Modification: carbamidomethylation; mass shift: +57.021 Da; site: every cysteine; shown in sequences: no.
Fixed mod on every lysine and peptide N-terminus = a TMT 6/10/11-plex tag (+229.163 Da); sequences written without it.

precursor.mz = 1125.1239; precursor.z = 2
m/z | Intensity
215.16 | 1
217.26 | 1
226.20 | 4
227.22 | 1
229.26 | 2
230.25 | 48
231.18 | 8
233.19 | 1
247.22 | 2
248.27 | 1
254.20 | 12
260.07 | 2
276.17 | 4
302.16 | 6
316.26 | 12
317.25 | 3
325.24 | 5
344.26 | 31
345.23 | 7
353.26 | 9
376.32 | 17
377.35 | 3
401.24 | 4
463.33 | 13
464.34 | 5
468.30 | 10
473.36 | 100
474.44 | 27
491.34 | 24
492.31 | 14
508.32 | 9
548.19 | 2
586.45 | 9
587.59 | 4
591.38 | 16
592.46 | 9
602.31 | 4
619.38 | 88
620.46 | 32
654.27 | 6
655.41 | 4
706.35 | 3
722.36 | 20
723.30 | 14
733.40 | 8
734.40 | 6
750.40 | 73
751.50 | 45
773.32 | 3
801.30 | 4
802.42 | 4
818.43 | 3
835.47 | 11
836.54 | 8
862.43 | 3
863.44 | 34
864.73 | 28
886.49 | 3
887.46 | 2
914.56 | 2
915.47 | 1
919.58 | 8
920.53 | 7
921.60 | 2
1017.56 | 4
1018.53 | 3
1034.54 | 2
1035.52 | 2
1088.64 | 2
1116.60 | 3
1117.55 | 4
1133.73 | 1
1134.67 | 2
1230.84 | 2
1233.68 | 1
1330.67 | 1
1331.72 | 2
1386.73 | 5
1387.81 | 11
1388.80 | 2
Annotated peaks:
316.26	a1
344.26	b1
376.32	y1
377.35	y1 isotope
463.33	a2
473.36	y2
474.44	y2 isotope
491.34	b2
586.45	y3
587.59	y3 isotope
591.38	a3
602.31	b3-NH3
619.38	b3
620.46	b3 isotope
722.36	a4
733.40	b4-NH3
750.40	b4
751.50	b4 isotope
835.47	a5
862.43	y5
863.44	b5
919.58	y6
1386.73	y11
1387.81	b11
1388.80	b11 isotope
Likeliest peptide: NFQMIPGVVDGEFLPK (confident, 99%)
Modified residues: only the fixed ones; Chemical formula: C99[13C]8H167N21[15N]2O27S; Error: +0.0 ppm; Intensity explained: 67%; Bond coverage: 10 of 15; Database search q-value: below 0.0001; Protein's organism: Mus musculus; Order taken from the database: P6-D10, E12-F13

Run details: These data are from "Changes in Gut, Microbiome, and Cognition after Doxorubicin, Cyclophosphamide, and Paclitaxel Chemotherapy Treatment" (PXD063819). The sample material stems from Mus musculus. Digested with trypsin. Data were collected on Orbitrap Eclipse. Fragment m/z values are accurate only to about 0.5.